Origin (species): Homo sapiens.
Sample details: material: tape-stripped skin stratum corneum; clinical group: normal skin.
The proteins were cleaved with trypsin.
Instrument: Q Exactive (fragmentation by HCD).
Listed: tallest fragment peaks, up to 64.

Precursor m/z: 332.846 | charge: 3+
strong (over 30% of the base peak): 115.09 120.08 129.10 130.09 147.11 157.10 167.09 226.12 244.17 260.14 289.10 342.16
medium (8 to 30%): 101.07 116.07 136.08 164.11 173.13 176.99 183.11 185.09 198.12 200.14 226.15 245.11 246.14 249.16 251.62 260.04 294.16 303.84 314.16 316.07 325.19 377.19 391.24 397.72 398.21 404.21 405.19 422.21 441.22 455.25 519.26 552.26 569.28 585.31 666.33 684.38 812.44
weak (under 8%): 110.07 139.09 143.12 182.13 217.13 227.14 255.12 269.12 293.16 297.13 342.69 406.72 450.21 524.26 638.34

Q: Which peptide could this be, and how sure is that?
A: SPQVH[Carbamidomethyl]FPK, probability 0.90

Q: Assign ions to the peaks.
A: 101.07 is immonium Q, 110.07 is immonium H, 120.08 is immonium F, 129.10 is y1-H2O, 130.09 is y1-NH3, 147.11 is y1, 157.10 is a2, 185.09 is b2, 226.15 is y2-H2O, 227.14 is y2-NH3, 244.17 is y2, 293.16 is y4^2, 303.84 is y7^3, 325.19 is int PQV, 342.69 is y5^2, 391.24 is y3, 398.21 is y6-NH3^2, 406.72 is y6^2, 422.21 is int QVH[Carbamidomethyl], 441.22 is int VH[Carbamidomethyl]F, 455.25 is y7^2, 519.26 is int PQVH[Carbamidomethyl], 569.28 is int QVH[Carbamidomethyl]F, 585.31 is y4, 666.33 is int PQVH[Carbamidomethyl]F, 684.38 is y5, 812.44 is y6